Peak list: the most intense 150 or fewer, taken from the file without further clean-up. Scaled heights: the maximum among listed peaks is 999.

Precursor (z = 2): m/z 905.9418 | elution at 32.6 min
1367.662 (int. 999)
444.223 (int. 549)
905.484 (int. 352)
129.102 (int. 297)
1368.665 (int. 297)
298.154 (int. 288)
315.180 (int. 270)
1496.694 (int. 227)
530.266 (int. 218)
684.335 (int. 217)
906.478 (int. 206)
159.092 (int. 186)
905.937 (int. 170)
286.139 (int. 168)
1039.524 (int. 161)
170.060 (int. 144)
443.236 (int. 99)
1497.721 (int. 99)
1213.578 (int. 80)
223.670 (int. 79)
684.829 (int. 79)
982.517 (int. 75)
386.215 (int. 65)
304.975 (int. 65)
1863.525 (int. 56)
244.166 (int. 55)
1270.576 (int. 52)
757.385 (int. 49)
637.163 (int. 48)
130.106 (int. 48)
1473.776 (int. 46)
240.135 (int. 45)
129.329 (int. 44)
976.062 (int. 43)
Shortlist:
1. WKEPGSSGPQNLSGPGGR (99%)
PTMs: none
Chemical formula: C77H119N25O26
Mass error: -3.7 ppm
Intensity explained: 66%
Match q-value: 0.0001
Source protein: Nonsense-mediated mRNA decay factor SMG9 (Smg9, Q9DB90)
Labelled peaks:
immonium W	159.092
b2-17	298.154
b2	315.180
y4	386.215
y5	443.236
b3	444.223
y6	530.266
y15^2	684.335
y8	757.385
precursor^2	905.937
y11	1039.524
y13	1213.578
y15	1367.662
y15+i	1368.665
y16	1496.694

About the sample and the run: This one is from Mus musculus. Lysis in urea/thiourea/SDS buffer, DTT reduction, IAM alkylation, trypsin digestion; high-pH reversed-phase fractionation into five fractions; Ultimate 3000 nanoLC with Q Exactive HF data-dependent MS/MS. Conditions of this sample: material: male germ cells; fraction: fraction 3. Proteolytic enzyme: trypsin. Acquisition: HCD on Q Exactive HF.